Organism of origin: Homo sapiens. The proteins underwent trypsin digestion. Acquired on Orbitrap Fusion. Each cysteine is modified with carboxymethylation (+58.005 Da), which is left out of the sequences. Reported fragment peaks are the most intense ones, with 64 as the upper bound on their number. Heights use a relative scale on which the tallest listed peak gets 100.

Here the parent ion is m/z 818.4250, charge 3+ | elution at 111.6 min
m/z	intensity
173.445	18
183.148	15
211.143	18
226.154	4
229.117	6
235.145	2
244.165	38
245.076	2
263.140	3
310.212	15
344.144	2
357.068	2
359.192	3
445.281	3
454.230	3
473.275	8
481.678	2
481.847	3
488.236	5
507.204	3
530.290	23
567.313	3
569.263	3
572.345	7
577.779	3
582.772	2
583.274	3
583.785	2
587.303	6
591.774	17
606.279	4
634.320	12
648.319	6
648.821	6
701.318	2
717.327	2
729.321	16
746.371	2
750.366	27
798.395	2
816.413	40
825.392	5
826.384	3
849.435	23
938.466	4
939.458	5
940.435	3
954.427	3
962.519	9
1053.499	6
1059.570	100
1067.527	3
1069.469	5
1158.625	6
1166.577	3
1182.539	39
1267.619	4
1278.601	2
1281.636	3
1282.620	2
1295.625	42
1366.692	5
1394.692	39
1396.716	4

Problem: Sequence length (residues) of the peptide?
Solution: Residues: 21.

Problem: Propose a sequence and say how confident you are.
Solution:
1) LDESFHPLNELVPLVYVEDPK (prob. 0.99)

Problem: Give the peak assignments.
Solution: 244.165 [y_2], 359.192 [y_3], 488.236 [y_4], 587.303 [y_5], 750.366 [y_6], 849.435 [y_7], 962.519 [y_8], 1059.570 [y_9], 530.290 [y_9++], 229.117 [b_2], 729.321 [b_6], 939.458 [b_8], 1053.499 [b_9], 1182.539 [b_10], 591.774 [b_10++], 1295.625 [b_11], 648.319 [b_11++], 1394.692 [b_12], 746.371 [b_13++], 226.154 [y_2-H2O], 582.772 [b_10-H2O++], 1278.601 [b_11-NH3], 1366.692 [a_12], 183.148 [internal-PL-CO], 211.143 [internal-PL], 235.145 [internal-VY-CO], 245.076 [internal-DE], 263.140 [internal-VY], 310.212 [internal-LVP], 344.144 [internal-VED], 454.230 [internal-PLNE], 473.275 [internal-PLVY], 567.313 [internal-PLNEL], 572.345 [internal-PLVYV], 583.274 [b_10-H2O++ iso1], 648.821 [b_11++ iso1]

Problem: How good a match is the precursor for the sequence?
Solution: Computed m/z 818.4248, giving +0.2 ppm error.

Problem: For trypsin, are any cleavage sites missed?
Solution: No missed cleavages.

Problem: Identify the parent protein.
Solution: Alpha-2-macroglobulin (A2M, Q7SIH1, Bos taurus), residues 151 to 171.

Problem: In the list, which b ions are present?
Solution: b2, b6, b8, b9, b10, b11, b12 and b13.